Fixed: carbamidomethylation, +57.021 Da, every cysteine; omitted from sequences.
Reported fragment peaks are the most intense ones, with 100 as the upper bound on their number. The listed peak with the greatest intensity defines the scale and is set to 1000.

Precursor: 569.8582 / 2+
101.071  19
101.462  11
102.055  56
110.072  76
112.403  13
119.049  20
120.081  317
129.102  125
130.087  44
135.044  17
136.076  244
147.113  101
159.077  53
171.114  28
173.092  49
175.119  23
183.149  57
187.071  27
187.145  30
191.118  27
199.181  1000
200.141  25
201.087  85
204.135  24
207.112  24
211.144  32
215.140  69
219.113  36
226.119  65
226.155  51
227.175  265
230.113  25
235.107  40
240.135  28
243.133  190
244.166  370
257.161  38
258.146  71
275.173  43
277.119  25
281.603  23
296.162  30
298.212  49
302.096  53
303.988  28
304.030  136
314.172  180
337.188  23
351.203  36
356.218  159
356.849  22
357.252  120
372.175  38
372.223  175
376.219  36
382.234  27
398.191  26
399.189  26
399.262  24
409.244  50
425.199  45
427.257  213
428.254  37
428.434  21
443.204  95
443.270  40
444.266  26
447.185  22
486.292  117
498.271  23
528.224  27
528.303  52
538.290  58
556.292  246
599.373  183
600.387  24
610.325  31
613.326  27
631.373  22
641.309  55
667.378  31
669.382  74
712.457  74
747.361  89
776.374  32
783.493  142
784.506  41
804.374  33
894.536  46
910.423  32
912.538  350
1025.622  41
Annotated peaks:
147.113: y1 +K
244.166: y2 +P
357.252: y3 +L
486.292: y4 +E
599.373: y5 +I
712.457: y6 +I
783.493: y7 +A
912.538: y8 +E
1025.622: y9 +I
227.175: b2 +LI
356.218: b3 +E
427.257: b4 +A
129.102: y1-H2O
130.087: y1-NH3
226.155: y2-H2O
894.536: y8-H2O
409.244: b4-H2O
199.181: a2
399.262: a4
173.092: internal EA-CO
183.149: internal LP-CO
201.087: internal EA
211.144: internal LP
215.140: internal IE-CO
243.133: internal IE
296.162: internal IEA-H2O
298.212: internal AII
314.172: internal IEA
102.055: imm(E)
Candidate peptides:
#1 LIEAIIELPK, very high, 99%
Modified residues: none | Calculated mass: 1137.7009 Da | Precursor error: +0.8 ppm | Explained intensity: 57% | Organism: Helicobacter cinaedi | Precursor neutral mass: 1137.702 Da

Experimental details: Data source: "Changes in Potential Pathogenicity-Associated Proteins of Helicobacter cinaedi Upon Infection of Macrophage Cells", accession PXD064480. Species sampled: Helicobacter cinaedi CCUG 18818 = ATCC BAA-847. Protease for the digest: trypsin. The instrument was Q Exactive HF.